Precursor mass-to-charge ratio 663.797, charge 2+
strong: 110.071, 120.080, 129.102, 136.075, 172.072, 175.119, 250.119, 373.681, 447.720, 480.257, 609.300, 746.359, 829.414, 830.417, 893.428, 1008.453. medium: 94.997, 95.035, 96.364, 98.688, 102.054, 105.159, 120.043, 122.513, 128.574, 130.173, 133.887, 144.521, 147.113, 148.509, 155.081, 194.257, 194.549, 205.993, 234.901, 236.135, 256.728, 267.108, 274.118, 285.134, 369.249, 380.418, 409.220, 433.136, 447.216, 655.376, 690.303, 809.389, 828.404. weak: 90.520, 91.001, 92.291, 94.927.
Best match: GNFDFHEAYAR (0.99)
PTMs: none | Elemental formula: C60H79N17O18 | Theoretical neutral mass: 1325.5789 Da | Intensity explained: 52% | Bonds covered: 8 of 10 | Order not shown by the fragments: G1-N2, Y9-A10
Labelled peaks: 175.119 = y1; 409.220 = y3; 480.257 = y4; 609.300 = y5; 746.359 = y6; 373.681 = y6++; 893.428 = y7; 447.216 = y7++; 1008.453 = y8; 172.072 = b2; 267.108 = internal-HE; 285.134 = internal-FH; 102.054 = Imm-E; 110.071 = Imm-H; 120.080 = Imm-F; 136.075 = Imm-Y

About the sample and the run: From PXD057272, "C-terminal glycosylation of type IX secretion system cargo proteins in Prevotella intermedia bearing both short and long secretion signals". In terms of species, the sample is from Prevotella intermedia ATCC 25611 = DSM 20706. Sample conditions: strain: ATCC 25611; medium: brain-heart infusion and tryptic soy broth with hemin, vitamin K and cysteine; time: 24 h growth. Digested with trypsin. The instrument was Orbitrap Fusion Lumos.